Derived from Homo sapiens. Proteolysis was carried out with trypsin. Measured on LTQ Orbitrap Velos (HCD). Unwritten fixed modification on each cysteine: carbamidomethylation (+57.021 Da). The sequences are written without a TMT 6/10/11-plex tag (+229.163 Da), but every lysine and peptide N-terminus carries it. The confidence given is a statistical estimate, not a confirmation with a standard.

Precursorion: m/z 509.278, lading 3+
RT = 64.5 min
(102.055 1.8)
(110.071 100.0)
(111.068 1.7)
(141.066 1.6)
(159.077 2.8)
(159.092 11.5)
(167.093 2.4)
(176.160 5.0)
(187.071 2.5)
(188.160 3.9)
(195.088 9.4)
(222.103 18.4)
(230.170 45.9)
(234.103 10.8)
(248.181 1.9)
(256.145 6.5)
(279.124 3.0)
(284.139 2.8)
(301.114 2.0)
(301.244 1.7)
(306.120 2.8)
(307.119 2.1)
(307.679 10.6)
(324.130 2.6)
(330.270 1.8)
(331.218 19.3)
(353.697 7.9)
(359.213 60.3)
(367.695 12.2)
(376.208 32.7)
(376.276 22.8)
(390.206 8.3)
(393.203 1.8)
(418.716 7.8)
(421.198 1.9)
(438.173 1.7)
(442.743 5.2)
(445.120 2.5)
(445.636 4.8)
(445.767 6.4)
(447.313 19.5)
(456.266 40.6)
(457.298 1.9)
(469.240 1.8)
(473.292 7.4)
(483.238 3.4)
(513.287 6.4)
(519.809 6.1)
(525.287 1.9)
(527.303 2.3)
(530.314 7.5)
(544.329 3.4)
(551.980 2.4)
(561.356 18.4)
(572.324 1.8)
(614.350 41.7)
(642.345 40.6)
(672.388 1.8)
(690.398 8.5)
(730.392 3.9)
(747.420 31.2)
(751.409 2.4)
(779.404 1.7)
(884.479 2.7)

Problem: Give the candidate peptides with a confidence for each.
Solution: EPWHGENAK (confidence 99%)

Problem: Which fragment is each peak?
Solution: 376.276 is y1 | 447.313 is y2 | 561.356 is y3 | 690.398 is y4 | 747.420 is y5 | 884.479 is y6 | 442.743 is y6++ | 359.213 is b1 | 456.266 is b2 | 642.345 is b3 | 779.404 is b4 | 390.206 is b4++ | 418.716 is b5++ | 483.238 is b6++ | 544.329 is y3-NH3 | 672.388 is y4-H2O | 730.392 is y5-NH3 | 331.218 is a1 | 614.350 is a3 | 751.409 is a4 | 159.077 is int(GE-CO) | 167.093 is int(HG-CO) | 187.071 is int(GE) | 195.088 is int(HG) | 256.145 is int(PW-CO) | 284.139 is int(PW) | 301.114 is int(GEN) | 306.120 is int(HGE-H2O) | 324.130 is int(HGE) | 421.198 is int(PWH) | 438.173 is int(HGEN) | 102.055 is E immonium | 110.071 is H immonium | 159.092 is W immonium | 230.170 is whole tag

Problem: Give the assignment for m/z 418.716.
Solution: mz=418.716; ion=b5++; description=the first 5 residues (EPWHG), charge 2+

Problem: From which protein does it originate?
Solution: Semenogelin-1 (SEMG1, P04279), residues 396 to 404.

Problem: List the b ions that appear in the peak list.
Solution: b1, b2, b3, b4, b5 and b6.